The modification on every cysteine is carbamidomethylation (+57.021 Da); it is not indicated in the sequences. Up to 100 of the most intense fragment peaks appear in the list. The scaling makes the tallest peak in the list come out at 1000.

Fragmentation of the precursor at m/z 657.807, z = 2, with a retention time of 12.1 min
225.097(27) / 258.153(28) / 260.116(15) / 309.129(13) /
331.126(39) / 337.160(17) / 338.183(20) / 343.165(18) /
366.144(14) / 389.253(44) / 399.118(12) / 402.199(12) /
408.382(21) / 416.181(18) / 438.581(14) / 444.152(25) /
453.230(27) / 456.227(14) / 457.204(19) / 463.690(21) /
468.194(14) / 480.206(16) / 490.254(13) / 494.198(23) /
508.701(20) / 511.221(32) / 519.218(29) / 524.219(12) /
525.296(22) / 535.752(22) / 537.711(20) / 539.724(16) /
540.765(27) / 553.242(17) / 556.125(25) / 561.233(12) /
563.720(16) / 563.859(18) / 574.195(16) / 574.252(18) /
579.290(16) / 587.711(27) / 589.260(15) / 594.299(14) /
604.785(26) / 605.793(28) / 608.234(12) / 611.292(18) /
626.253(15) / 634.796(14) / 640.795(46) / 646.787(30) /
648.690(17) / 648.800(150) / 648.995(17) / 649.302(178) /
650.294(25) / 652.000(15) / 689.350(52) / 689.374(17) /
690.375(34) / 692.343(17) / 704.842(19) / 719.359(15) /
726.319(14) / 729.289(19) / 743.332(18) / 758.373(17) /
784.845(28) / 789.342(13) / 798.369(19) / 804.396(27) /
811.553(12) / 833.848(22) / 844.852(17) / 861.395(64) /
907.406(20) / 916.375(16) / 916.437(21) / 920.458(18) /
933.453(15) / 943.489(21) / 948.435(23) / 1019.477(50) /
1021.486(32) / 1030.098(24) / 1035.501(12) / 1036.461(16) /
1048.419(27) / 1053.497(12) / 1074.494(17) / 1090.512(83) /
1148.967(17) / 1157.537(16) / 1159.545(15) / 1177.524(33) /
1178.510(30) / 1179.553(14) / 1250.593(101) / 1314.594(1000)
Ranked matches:
- HSASQDGQDTIR, 99%
Mods: none; Formula: C51H83N19O22; Calculated mass: 1313.5960 Da; Share of listed intensity explained: 51%; Backbone bonds with an ion: 6 of 11; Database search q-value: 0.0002; Protein: Filaggrin (FLG, P20930); Protein's organism: Homo sapiens; Neutral mass: 1313.599 Da; Order taken from the database: S4-Q5, G7-D9, T10-R12
Annotation:
389.253 y3
689.350 y6
804.396 y7
1019.477 y9
1090.512 y10
1177.524 y11
225.097 b2
511.221 b5
626.253 b6
463.690 b9^2+
1159.545 y11-H2O
494.198 b5-NH3
608.234 b6-H2O
648.800 prec-H2O^2+
649.302 prec-NH3^2+
1314.594 prec
331.126 internal SQD

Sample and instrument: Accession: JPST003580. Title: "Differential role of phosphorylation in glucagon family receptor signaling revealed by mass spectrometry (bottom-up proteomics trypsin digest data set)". This one is from Homo sapiens. Recorded for this sample: strain: FreeStyle 293-F; material: cells; treatment: glucagon (1-29); dose: 1 µM; time: 10 min. Proteins were cut into peptides with trypsin.